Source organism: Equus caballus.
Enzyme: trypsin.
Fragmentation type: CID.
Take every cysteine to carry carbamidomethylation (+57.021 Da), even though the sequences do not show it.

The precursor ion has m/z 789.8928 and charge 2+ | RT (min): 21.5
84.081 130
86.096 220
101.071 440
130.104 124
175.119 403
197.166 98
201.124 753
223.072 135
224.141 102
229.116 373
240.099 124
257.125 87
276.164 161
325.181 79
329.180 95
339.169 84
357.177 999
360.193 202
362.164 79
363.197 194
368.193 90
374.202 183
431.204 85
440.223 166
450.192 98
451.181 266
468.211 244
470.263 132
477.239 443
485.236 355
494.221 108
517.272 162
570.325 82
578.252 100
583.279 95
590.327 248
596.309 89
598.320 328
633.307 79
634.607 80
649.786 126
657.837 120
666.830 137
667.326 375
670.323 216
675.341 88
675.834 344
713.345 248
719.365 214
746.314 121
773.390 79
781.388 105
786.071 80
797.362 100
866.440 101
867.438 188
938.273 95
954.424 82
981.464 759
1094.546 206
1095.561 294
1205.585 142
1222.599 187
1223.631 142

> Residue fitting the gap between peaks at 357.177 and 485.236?
The difference is 128.059, which corresponds to glutamine (Q), residue mass 128.059.

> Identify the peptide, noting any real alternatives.
DIQQLDFELNSTR
Est. probability: 99%
Not ruled out: none

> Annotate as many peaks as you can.
y1 175.119 | y2 276.164 | y3 363.197 | y4 477.239 | y5 590.327 | y6 719.365 | y6²⁺ 360.193 | y7 866.440 | y8 981.464 | y9 1094.546 | y10 1222.599 | y11²⁺ 675.834 | b2 229.116 | b3 357.177 | b4 485.236 | b5 598.320 | b6 713.345 | y10-NH3 1205.585 | y11-H2O²⁺ 666.830 | y11-NH3²⁺ 667.326 | b3-H2O 339.169 | b4-NH3 468.211 | a2 201.124 | a3 329.180 | a5 570.325 | prec-NH3²⁺ 781.388 | internal-QQ 257.125 | L/I immonium 86.096 | Q immonium 101.071